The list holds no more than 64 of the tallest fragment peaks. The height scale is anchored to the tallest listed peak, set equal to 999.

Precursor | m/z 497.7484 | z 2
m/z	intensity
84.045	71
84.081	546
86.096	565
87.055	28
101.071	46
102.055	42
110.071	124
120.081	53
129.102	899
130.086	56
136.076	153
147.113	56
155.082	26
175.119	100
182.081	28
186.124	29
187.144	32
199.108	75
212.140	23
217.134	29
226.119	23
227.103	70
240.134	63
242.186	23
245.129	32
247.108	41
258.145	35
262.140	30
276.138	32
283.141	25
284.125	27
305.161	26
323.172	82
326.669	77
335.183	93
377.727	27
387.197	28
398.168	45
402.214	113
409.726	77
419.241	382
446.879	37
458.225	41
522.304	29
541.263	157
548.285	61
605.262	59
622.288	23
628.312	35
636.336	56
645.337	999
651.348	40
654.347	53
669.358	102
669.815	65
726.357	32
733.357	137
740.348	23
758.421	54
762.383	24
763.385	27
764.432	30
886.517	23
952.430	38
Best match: not identified

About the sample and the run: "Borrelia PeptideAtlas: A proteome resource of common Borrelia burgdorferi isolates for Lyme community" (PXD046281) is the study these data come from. Sample: Borreliella burgdorferi. Sample conditions: run type: fraction series; strain: B31-5A4; extract: total proteome, high pH reversed-phase fractionation; fraction: fraction 1.